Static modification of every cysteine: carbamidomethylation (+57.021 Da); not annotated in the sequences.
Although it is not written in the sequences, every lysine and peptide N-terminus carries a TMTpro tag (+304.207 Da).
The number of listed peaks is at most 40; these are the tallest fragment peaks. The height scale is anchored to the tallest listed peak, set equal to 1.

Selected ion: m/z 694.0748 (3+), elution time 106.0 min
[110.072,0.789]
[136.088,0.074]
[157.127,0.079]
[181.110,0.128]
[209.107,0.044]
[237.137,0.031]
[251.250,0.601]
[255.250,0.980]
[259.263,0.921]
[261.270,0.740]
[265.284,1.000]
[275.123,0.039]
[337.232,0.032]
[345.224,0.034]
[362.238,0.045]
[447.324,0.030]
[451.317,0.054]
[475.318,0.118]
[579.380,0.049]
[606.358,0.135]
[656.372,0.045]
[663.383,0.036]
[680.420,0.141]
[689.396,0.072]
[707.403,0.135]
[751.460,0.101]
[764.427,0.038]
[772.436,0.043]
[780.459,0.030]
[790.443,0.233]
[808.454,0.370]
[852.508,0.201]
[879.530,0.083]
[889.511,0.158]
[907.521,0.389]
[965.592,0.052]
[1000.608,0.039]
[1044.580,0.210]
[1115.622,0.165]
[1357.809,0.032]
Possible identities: {"GLMTTVHAITATQK": "very high, 99%"}
Molecular formula: C79[13C]14H160N20[15N]4O26S; Precursor error: +0.9 ppm; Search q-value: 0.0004; Order taken from the database: none
Fragment matches:
* 451.32 = y1
* 579.38 = y2
* 680.42 = y3
* 751.46 = y4
* 852.51 = y5
* 965.59 = y6
* 362.24 = b1
* 475.32 = b2
* 606.36 = b3
* 707.40 = b4
* 808.45 = b5
* 907.52 = b6
* 1044.58 = b7
* 1115.62 = b8
* 689.40 = b4-H2O
* 790.44 = b5-H2O
* 889.51 = b6-H2O
* 656.37 = b10-H2O++
* 447.32 = a2
* 780.46 = a5
* 879.53 = a6
* 110.07 = imm H

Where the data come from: The biological material was derived from Cricetulus griseus. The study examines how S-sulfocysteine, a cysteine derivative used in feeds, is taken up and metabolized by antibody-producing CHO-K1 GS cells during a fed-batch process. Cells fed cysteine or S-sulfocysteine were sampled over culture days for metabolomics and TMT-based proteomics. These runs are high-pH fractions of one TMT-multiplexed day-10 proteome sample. Conditions of this sample: run type: fraction series; strain: CHO-K1 GS; material: cells; extract: tryptic peptides, high pH reversed-phase fraction; fraction: fraction 4. Digested with trypsin. MS/MS acquired on timsTOF Pro.